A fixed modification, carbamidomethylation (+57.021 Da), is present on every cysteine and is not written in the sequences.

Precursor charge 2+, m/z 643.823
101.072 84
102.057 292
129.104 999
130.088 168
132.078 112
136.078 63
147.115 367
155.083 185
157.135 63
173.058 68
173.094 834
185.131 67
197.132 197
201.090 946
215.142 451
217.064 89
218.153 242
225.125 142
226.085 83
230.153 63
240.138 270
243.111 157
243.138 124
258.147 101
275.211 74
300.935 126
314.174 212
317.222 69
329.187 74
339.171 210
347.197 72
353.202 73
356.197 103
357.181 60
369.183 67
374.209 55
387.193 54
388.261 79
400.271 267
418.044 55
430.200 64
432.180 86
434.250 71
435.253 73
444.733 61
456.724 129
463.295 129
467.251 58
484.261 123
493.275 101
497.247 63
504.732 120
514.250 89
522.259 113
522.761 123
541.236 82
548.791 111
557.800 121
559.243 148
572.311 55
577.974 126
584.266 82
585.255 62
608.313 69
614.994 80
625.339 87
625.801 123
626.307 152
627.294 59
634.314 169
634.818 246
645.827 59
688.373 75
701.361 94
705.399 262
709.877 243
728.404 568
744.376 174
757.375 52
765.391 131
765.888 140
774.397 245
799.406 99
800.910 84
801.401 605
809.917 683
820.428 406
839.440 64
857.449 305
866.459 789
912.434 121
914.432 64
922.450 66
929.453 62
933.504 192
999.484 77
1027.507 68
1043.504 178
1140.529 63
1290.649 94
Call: GDEKEPNEAGLK
Conf.: almost certain, 98%
Not ruled out: none in contention
Intensity explained: 24%
Bond coverage: 7 of 11
Organism: Carnobacterium maltaromaticum
Measured neutral mass: 1285.631 Da
Ion assignments:
* 129.104 = y(1)-H2O
* 728.404 = y(7)
* 147.115 = y(1)
* 857.449 = y(8)
* 102.057 = imm(E)
* 634.818 = precursor-H2O++
* 130.088 = y(1)-NH3
* 559.243 = b(5)
* 557.800 = y(10)++
* 548.791 = y(10)-H2O++
* 356.197 = y(7)-NH3++
* 493.275 = y(9)++
* 541.236 = b(5)-H2O
* 388.261 = y(4)
* 317.222 = y(3)
* 173.058 = b(2)
* 839.440 = y(8)-H2O
* 430.200 = b(4)
* 1140.529 = b(11)
Likely also present: ELNQGPYHEAK (2+, m/z 643.31): y(2) 218.153, b(2) 243.138, y(3) 347.197, b(3) 357.181, y(4) 484.261, y(6) 744.376, y(7) 801.401, y(9) 1043.504

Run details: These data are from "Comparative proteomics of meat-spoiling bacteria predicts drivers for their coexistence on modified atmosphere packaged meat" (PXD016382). The sample: material: bacterial cells; medium: meat simulation medium; time: exponential growth phase. Digestion of the proteins employed trypsin. Spectra were acquired by HCD fragmentation; the instrument was Q Exactive HF-X.